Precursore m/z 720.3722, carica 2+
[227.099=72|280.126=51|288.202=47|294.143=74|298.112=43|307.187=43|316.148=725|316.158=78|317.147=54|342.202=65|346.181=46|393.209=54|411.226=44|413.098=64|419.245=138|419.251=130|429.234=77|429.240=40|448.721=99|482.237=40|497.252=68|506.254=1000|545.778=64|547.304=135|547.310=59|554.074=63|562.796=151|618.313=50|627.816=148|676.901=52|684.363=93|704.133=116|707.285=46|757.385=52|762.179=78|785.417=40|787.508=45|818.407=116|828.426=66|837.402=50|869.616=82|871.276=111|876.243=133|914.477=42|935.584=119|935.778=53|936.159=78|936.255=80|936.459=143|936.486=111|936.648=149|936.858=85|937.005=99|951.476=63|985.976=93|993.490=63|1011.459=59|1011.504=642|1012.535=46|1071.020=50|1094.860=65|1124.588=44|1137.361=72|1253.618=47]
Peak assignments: y2 = 288.202 | b3 = 316.148 | internal VEL = 342.202 | y6^2 = 393.209 | b4-H2O = 411.226 | y3 = 419.245 | b4 = 429.234 | y7-H2O^2 = 448.721 | y8-H2O^2 = 497.252 | y8^2 = 506.254 | y4 = 547.304 | y9^2 = 562.796 | y10-H2O^2 = 618.313 | y5 = 684.363 | y6 = 785.417 | y8-H2O = 993.490 | y8 = 1011.504 | y9 = 1124.588 | y10 = 1253.618
First choice: SVELPETHQMLR (99%)
Modified residues: none; Molecular formula: C61H102N18O20S; Monoisotopic mass: 1438.7238 Da; Error: +4.2 ppm; Explained intensity: 51%; Bonds covered: 8 of 11; Source protein: Short-chain specific acyl-CoA dehydrogenase, mitochondrial (Acads, Q07417); Residues: 31-42; Neutral mass: 1438.730 Da

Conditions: In terms of species, the sample is from Mus musculus. Conditions of this sample: material: kidney; extract: endogenous peptide extract. The workflow contained no protease digestion step. The experiment used timsTOF HT as its mass spectrometer.